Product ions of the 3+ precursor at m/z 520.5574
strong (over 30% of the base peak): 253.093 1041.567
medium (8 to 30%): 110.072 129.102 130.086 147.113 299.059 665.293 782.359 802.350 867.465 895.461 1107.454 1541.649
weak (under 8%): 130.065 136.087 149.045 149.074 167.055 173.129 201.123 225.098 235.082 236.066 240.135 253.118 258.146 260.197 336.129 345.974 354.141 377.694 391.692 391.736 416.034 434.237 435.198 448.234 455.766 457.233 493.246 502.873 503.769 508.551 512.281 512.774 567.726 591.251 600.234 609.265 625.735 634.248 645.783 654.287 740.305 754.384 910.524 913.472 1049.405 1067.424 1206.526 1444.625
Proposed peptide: DHTVSSMHGDMSQK
Certainty: 0.99
Modifications: none | Formula: C61H98N20O24S2 | Mass error: -0.0 ppm | Intensity explained: 45% | Bond coverage: 8 of 13 | Source protein: RNA helicase (NEMVEDRAFT_v1g236625, A7RTJ5) | Observed mass: 1558.650 Da
Marked peaks: 110.072 -> H immonium, 129.102 -> y1-H2O, 130.086 -> y1-NH3, 147.113 -> y1, 225.098 -> a2, 235.082 -> b2-H2O, 253.093 -> b2, 258.146 -> y2-NH3, 336.129 -> b3-H2O, 354.141 -> b3, 435.198 -> b4-H2O, 493.246 -> y4, 591.251 -> y5-NH3, 609.265 -> b6-H2O, 634.248 -> b12-H2O++, 645.783 -> y12-NH3++, 654.287 -> y12++, 665.293 -> y6, 740.305 -> b7-H2O, 802.350 -> y7, 1049.405 -> b10-H2O, 1067.424 -> b10, 1107.454 -> y10, 1206.526 -> y11, 1444.625 -> y13

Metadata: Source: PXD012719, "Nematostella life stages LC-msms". Organism: Nematostella vectensis. Digestion protease: trypsin. Tandem mass spectra were obtained on Q Exactive. Charge deconvolution was applied to those fragments whose charge was readable.